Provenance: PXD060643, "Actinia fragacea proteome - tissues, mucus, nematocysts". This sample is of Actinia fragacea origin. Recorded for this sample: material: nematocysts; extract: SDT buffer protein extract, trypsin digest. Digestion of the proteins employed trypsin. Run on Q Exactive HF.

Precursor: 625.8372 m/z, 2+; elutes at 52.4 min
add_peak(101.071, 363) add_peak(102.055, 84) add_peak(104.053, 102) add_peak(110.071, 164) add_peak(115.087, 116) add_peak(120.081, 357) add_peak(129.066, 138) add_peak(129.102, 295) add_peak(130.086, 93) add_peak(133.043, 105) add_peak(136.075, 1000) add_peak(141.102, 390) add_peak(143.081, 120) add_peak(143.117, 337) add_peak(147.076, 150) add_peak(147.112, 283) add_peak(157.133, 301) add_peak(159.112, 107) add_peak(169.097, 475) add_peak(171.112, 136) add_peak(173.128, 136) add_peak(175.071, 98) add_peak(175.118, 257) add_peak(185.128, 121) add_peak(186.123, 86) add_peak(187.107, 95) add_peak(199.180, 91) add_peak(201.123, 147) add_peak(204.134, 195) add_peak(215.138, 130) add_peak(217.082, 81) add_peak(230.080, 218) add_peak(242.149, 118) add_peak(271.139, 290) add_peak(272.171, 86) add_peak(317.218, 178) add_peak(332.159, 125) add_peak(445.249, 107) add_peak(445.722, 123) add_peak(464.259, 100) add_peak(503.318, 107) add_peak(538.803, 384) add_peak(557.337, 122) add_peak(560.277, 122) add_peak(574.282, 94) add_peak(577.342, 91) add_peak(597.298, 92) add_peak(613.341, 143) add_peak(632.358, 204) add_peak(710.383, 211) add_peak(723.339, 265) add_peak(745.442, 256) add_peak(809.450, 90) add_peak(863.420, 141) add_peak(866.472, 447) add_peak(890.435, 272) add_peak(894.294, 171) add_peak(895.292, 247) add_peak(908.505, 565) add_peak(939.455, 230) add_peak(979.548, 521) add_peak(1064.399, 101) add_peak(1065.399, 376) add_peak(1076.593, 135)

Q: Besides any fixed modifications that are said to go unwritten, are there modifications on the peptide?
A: None to report.

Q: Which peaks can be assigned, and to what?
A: 147.112 -> y1 +K; 204.134 -> y2 +G; 317.218 -> y3 +L; 503.318 -> y5 +SV; 632.358 -> y6 +E; 745.442 -> y7 +I; 908.505 -> y8 +Y; 979.548 -> y9 +A; 1076.593 -> y10 +P; 538.803 -> y10++; 175.071 -> b2 +SS; 129.102 -> y1-H2O; 130.086 -> y1-NH3; 186.123 -> y2-H2O; 187.107 -> y2-NH3; 147.076 -> a2; 332.159 -> internal-PAY; 574.282 -> internal-PAYIE; 102.055 -> E immonium; 136.075 -> Y immonium

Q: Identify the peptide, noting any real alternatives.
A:
  SSPAYIESVLGK | 99%

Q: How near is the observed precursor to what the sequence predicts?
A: A theoretical m/z of 625.8350 puts the error at +3.5 ppm.

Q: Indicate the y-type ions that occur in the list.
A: y1, y2, y3, y5, y6, y7, y8, y9 and y10.

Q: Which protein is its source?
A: Disco-interacting protein 2-like (LOC116290062, A0A6P8HBB4, Actinia tenebrosa), residues 518 to 529.

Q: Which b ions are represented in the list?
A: b2.